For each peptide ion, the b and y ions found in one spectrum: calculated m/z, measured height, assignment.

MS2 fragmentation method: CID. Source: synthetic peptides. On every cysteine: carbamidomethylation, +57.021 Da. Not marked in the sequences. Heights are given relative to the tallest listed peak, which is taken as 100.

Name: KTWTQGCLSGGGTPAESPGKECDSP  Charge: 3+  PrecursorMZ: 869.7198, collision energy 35
peak 1246.544 100 b24(2+)
peak 816.378 82 b16(2+)
peak 637.272 48 y12(2+)
peak 1334.616 37 b13
peak 889.372 35 y8
peak 816.844 32 y17(2+)
peak 976.404 32 y9
peak 1203.028 30 b23(2+)
peak 1273.536 23 y12
peak 607.203 12 y5
peak 667.812 12 b13(2+)
peak 773.328 12 y16(2+)
peak 1105.447 12 y10
peak 1145.515 12 b22(2+)
peak 792.319 11 y7
peak 1065.500 11 b21(2+)
peak 975.472 10 b8
peak 1176.484 10 y11
peak 751.856 9 b15(2+)
peak 488.239 7 b8(2+)
peak 687.796 7 y13(2+)
peak 1062.504 7 b9
peak 351.682 6 b6(2+)
peak 645.336 6 b5
peak 1000.978 6 b20(2+)
peak 716.306 5 y14(2+)
peak 735.298 5 y6
peak 744.817 5 y15(2+)
peak 908.420 5 b18(2+)
peak 1096.465 5 y22(2+)
peak 1240.029 5 y24(2+)
peak 323.171 4 b5(2+)
peak 445.190 4 y8(2+)
peak 478.160 4 y4
peak 588.745 4 y11(2+)
peak 617.288 4 b12(2+)
peak 953.401 4 y19(2+)
peak 1189.505 4 y23(2+)
peak 1631.748 4 b16
peak 1718.780 4 b17
peak 396.663 2 y7(2+)
peak 517.277 2 b4
peak 531.755 2 b9(2+)
peak 560.266 2 b10(2+)
peak 702.357 2 b6
peak 981.912 2 y20(2+)
peak 1119.525 2 b10
peak 1502.706 2 b15
peak 1632.681 2 y17
peak 553.227 1 y10(2+)
peak 862.388 1 b7
peak 1045.941 1 y21(2+)
peak 1233.568 1 b12
peak 1545.649 1 y16

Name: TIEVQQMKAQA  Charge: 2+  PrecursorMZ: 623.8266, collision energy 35
peak 579.303 100 b10(2+)
peak 958.503 34 b8
peak 1029.540 33 b9
peak 830.408 29 b7
peak 1032.514 28 y9
peak 804.403 27 y7
peak 548.286 24 y5
peak 417.246 22 y4
peak 515.273 21 b9(2+)
peak 571.309 21 b5
peak 676.345 21 y6
peak 903.472 20 y8
peak 344.182 17 b3
peak 516.761 17 y9(2+)
peak 443.250 16 b4
peak 699.367 13 b6
peak 215.139 12 b2
peak 289.151 11 y3
peak 479.755 9 b8(2+)
peak 218.114 5 y2
peak 338.676 3 y6(2+)
peak 573.303 3 y10(2+)
peak 402.705 2 y7(2+)

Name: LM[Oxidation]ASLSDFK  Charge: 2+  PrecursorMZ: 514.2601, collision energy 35
peak 767.393 100 y7
peak 294.181 38 y2
peak 496.240 33 y4
peak 261.127 26 b2
peak 696.356 23 y6
peak 734.339 22 b7
peak 457.718 14 y8(2+)
peak 332.164 9 b3
peak 609.324 8 y5
peak 914.429 6 y8
peak 532.280 5 b5
peak 409.208 4 y3
peak 419.196 4 b4
peak 881.407 2 b8
peak 384.200 1 y7(2+)

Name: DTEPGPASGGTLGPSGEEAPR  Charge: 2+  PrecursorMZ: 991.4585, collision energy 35
peak 818.900 100 y18(2+)
peak 899.422 16 y9
peak 842.400 7 y8
peak 1083.495 7 b12
peak 741.863 6 y16(2+)
peak 883.421 5 y19(2+)
peak 1012.506 5 y10
peak 1314.628 5 y14
peak 812.342 4 b9
peak 869.364 4 b10
peak 1227.596 4 y13
peak 755.321 3 b8
peak 970.411 3 b11
peak 1140.517 3 b13
peak 1170.575 3 y12
peak 1710.745 3 b19
peak 343.209 2 y3
peak 472.251 2 y4
peak 658.315 2 y6
peak 668.289 2 b7
peak 1113.553 2 y11
peak 1482.718 2 y16
peak 1639.708 2 b18
peak 601.294 1 y5